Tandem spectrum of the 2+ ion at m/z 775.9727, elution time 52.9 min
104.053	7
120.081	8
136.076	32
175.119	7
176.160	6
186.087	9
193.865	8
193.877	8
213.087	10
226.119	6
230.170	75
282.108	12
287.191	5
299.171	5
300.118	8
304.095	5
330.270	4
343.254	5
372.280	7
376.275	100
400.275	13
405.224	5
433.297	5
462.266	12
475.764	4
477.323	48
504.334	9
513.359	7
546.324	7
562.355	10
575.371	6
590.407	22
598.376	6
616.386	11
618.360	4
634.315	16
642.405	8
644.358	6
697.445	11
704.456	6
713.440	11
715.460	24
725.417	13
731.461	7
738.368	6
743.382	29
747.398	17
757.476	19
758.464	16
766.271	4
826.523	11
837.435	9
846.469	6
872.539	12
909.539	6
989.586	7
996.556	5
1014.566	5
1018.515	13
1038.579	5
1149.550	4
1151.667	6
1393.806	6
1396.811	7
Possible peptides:
- [TMT6plex]-GIIEAIYWK[TMT6plex] (confidence 99%)
Modifications: a TMT 6/10/11-plex tag on the N-terminus and a TMT 6/10/11-plex tag on K9 | Chemical formula: C70[13C]8H121N13[15N]2O17 | Precursor mass error: +2.2 ppm | Matched intensity: 40% | Backbone bonds with an ion: 8 of 8 | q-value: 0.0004 | Species: Oceanidesulfovibrio marinus | Residues the ladder does not order: none
Marked peaks:
376.275	y1
230.170	tag ion
136.076	imm(Y)
725.417	y3
400.275	b2
713.440	b5
826.523	b6
562.355	y2
642.405	b4
513.359	b3
989.586	b7
372.280	a2
909.539	y5
1151.667	y7
287.191	b1
1038.579	y6

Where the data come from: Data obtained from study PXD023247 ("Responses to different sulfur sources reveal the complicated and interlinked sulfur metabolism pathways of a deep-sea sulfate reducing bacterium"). The sample was prepared from Oceanidesulfovibrio marinus. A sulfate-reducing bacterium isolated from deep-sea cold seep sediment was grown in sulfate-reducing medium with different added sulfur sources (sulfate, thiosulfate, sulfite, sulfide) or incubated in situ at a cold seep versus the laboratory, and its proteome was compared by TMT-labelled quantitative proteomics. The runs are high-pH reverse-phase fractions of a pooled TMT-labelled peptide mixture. Sample conditions: run type: fraction series; strain: CS1; material: cells. Enzymatic digestion was performed using trypsin. The peptide ions were fragmented by HCD; the mass spectrometer was Q Exactive Plus.